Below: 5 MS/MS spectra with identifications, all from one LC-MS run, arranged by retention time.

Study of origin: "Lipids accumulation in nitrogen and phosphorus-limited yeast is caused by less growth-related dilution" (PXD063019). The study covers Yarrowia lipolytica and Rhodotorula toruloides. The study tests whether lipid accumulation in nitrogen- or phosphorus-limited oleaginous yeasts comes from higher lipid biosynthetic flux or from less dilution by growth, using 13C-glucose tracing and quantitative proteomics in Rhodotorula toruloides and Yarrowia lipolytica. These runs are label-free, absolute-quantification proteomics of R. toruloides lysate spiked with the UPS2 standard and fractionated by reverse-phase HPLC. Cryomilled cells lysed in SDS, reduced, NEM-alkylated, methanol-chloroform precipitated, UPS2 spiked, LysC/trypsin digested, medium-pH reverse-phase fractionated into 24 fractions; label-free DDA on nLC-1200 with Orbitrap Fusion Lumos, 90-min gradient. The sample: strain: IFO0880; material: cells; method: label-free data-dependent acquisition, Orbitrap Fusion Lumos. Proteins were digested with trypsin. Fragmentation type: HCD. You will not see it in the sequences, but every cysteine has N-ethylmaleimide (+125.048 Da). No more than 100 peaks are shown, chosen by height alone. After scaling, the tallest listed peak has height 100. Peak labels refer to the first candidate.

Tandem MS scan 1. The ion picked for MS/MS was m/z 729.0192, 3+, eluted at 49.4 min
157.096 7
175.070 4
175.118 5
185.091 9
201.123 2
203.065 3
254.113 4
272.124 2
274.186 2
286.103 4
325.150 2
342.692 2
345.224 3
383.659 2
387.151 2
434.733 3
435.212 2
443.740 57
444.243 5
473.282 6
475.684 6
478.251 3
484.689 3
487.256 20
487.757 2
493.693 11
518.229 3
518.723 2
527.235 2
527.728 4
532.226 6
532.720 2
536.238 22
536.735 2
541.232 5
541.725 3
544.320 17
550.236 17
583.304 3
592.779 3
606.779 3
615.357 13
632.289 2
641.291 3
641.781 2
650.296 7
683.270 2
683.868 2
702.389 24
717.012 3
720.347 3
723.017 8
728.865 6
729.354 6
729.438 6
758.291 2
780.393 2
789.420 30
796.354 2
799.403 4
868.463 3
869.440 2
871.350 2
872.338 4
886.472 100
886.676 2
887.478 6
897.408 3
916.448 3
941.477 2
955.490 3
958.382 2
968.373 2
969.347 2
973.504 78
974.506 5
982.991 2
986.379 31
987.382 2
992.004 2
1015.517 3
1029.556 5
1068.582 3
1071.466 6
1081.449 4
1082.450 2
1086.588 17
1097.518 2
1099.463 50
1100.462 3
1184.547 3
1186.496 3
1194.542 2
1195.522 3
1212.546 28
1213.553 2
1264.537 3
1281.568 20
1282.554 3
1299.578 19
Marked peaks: y9 886.472; y10 973.504; y9²⁺ 443.740; b10 1099.463; b9 986.379; y8 789.420; b11 1212.546; y7 702.389; b12-H2O 1281.568; y10²⁺ 487.256; b12 1299.578; y11 1086.588; y5 544.320; b10²⁺ 550.236; y6 615.357; b9²⁺ 493.693; internal SP 185.091; parent-H2O³⁺ 723.017; internal SP-CO 157.096; b12²⁺ 650.296; y9 M+1 887.478; a10 1071.466; y4 473.282; y1 175.118; y10 M+1 974.506; y9²⁺ M+1 444.243; b10-H2O²⁺ 541.232; b8 872.338; internal SPS-H2O 254.113; b10-H2O 1081.449; b3-H2O 286.103; a2 175.070; b12-NH3 1282.554; y3 345.224; b9-H2O²⁺ 484.689; b10 M+1 1100.462; a11 1184.547; b2 203.065; y9-H2O²⁺ 434.733; b12-H2O²⁺ 641.291; y10-H2O²⁺ 478.251; b11-NH3 1195.522; y9-H2O 868.463; b11²⁺ 606.779; y10-H2O 955.490; y11-H2O 1068.582; b10-NH3²⁺ 541.725; b7 758.291; b10-H2O M+1 1082.450; internal SPS 272.124; b4-H2O 387.151; b9-H2O 968.373; b9 M+1 987.382; y18²⁺ 941.477; y19²⁺ 992.004; a9 958.382; y2 274.186; b12-NH3²⁺ 641.781; internal LS 201.123; y10²⁺ M+1 487.757; y19-H2O²⁺ 982.991; y9-NH3 869.440; b11-H2O 1194.542; b11 M+1 1213.553; y7-H2O²⁺ 342.692; b9-NH3 969.347
Assignment: DSTTDTHNNLLSPSSAAQAVR (prob. 99%)

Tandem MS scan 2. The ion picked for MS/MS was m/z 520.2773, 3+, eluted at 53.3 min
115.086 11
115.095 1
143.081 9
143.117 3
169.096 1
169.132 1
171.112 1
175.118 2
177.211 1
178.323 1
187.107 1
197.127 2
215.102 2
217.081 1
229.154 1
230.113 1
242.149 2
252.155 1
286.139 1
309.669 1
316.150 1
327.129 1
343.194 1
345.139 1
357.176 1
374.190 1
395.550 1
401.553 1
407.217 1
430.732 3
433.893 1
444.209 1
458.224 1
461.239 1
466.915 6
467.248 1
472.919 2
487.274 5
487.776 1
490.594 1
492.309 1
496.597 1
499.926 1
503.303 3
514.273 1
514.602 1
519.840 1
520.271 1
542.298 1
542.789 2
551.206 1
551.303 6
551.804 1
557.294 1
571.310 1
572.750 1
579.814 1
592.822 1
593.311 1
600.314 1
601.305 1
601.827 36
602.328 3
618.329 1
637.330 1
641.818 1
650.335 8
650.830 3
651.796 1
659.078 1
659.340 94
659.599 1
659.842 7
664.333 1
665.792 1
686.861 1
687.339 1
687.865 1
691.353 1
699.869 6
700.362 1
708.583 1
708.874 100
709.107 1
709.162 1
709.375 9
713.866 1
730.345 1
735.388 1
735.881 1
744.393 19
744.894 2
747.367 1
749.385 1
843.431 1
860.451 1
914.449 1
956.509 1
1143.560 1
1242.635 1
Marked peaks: y12²⁺ 708.874; y11²⁺ 659.340; y10²⁺ 601.827; y13²⁺ 744.393; a2 115.086; y12²⁺ M+1 709.375; b2 143.081; y11-H2O²⁺ 650.335; y11²⁺ M+1 659.842; y9²⁺ 551.303; y12-H2O²⁺ 699.869; y8²⁺ 487.274; y4 503.303; internal AV-CO 143.117; y10²⁺ M+1 602.328; y7²⁺ 430.732; y12³⁺ 472.919; y13²⁺ M+1 744.894; internal VD 215.102; b3 242.149; y1 175.118; y9-NH3²⁺ 542.789; y12-NH3²⁺ 700.362; y7-NH3 843.431; b5 458.224; internal VD-CO 187.107; y6-NH3 730.345; y10-H2O²⁺ 592.822; internal AV 171.112; y5 618.329; y8-NH3 956.509; y9-H2O²⁺ 542.298; b4 357.176; internal TQ 230.113; y4²⁺ 252.155; y6²⁺ 374.190; parent-H2O³⁺ 514.273; y5²⁺ 309.669; y5-NH3 601.305; y13-H2O²⁺ 735.388; internal DTQ 345.139; internal AVD 286.139; y10-NH3²⁺ 593.311; y9²⁺ M+1 551.804; y7 860.451; internal VDT 316.150; internal DT 217.081; y6 747.367; internal VDTQ 444.209; internal DTQ-H2O 327.129; y13³⁺ 496.597; y8²⁺ M+1 487.776; internal TQL 343.194
Assignment: AAVDTQLLEDATRR (prob. 99%)

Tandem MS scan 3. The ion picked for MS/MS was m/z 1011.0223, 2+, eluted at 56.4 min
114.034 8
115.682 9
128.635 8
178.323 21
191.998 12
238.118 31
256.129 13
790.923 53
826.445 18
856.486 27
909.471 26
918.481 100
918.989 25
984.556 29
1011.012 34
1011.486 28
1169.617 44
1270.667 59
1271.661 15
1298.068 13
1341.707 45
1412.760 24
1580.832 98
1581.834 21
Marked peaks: y21²⁺ 918.481; y18 1580.832; y14 1270.667; y18²⁺ 790.923; y15 1341.707; y13 1169.617; internal APS-H2O 238.118; y10 984.556; y8 856.486; y21-H2O²⁺ 909.471; y21²⁺ M+1 918.989; y16 1412.760; y18 M+1 1581.834; y19²⁺ 826.445; y14 M+1 1271.661; internal APS 256.129
Assignment: NAPSAPAAATGGAGASPELAALR (prob. 90%)

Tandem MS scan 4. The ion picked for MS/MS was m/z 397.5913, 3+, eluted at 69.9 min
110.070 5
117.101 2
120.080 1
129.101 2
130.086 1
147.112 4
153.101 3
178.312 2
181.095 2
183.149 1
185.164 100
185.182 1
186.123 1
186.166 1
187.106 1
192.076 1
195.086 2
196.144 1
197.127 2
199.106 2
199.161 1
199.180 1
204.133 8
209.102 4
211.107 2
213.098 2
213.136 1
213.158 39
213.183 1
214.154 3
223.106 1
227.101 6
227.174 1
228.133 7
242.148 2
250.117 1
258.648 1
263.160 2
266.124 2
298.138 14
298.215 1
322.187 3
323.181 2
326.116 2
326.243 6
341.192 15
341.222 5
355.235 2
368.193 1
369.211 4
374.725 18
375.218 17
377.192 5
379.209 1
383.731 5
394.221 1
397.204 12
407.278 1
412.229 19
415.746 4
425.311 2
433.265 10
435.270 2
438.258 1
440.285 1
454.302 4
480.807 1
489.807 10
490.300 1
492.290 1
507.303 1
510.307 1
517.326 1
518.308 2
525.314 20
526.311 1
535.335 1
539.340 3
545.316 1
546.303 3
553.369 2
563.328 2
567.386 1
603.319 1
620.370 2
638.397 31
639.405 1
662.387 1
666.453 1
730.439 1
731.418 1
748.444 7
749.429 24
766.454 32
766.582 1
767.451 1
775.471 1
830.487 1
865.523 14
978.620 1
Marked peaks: a2 185.164; b2 213.158; y7 766.454; y6 638.397; y7-NH3 749.429; y5 525.314; y4 412.229; y7-NH3²⁺ 375.218; y3 341.192; y8 865.523; y8²⁺ 433.265; y9²⁺ 489.807; y2 204.133; internal VQ 228.133; b3 326.243; imm(H) 110.070; y7²⁺ 383.731; internal AH 209.102; y1 147.112; internal LVQL 454.302; y10²⁺ 539.340; internal LAH 322.187; internal QL-CO 214.154; internal HG 195.086; b5 553.369; y3-H2O 323.181; internal LLAH 435.270; b4 425.311; y1-H2O 129.101; internal QL 242.148; internal QLL 355.235; y5²⁺ 263.160; internal AHG 266.124; internal VLVQ 440.285; b6 666.453; a2 M+1 186.166; y4-H2O 394.221; y1-NH3 130.086; y2-H2O 186.123; internal LAHG 379.209; y6 M+1 639.405; internal LL-CO 199.180; internal LL 227.174; y2-NH3 187.106
Assignment: LVLVQLLAHGK (prob. 99%)

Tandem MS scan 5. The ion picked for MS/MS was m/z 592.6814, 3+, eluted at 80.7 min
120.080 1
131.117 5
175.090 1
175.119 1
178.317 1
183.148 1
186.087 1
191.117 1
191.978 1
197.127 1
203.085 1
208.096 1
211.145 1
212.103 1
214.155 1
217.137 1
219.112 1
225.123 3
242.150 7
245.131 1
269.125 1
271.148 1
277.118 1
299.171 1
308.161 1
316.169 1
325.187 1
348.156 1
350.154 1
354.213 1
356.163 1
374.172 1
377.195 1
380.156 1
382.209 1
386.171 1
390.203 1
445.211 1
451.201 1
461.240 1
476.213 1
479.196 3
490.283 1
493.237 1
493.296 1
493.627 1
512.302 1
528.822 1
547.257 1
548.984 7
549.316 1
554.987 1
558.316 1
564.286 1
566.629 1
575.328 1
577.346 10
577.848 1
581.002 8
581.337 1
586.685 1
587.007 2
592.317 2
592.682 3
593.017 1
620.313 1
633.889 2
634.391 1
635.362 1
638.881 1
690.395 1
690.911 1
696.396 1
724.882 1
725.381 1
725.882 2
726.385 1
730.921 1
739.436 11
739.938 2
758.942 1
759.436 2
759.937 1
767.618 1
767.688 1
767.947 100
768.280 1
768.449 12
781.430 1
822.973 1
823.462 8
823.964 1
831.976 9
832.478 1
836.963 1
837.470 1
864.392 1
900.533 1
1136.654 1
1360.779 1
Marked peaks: y14²⁺ 767.947; y14²⁺ M+1 768.449; y13²⁺ 739.436; y10²⁺ 577.346; y15²⁺ 831.976; y15-NH3²⁺ 823.462; b2 242.150; b2-NH3 225.123; parent³⁺ 592.682; y14-NH3²⁺ 759.436; y13²⁺ M+1 739.938; y11²⁺ 633.889; parent-NH3³⁺ 587.007; y12²⁺ 690.911; y15³⁺ 554.987; y8 900.533; b3 299.171; y15-NH3²⁺ M+1 823.964; y14-H2O²⁺ 758.942; y13³⁺ 493.296; y15²⁺ M+1 832.478; y10-NH3 1136.654; y10²⁺ M+1 577.848; y1 175.119; b5-NH3 493.237; parent³⁺ M+1 593.017; internal PN 212.103; internal MA 203.085; y6 690.395; a2 214.155; y9²⁺ 528.822; internal GPN 269.125; y14³⁺ 512.302; internal LM 245.131; b12-NH3²⁺ 635.362; internal PNL 325.187; internal QG 186.087; y3 377.195; y14-NH3²⁺ M+1 759.937; internal LMA 316.169; internal GPNL 382.209; internal LP-CO 183.148; y11²⁺ M+1 634.391; y15-H2O²⁺ 822.973; internal LM-CO 217.137; y13-NH3²⁺ 730.921; y4 490.283; internal LP 211.145; y13³⁺ M+1 493.627; internal MA-CO 175.090
Assignment: LQGPNLPRPLLSLMAR (prob. 90%)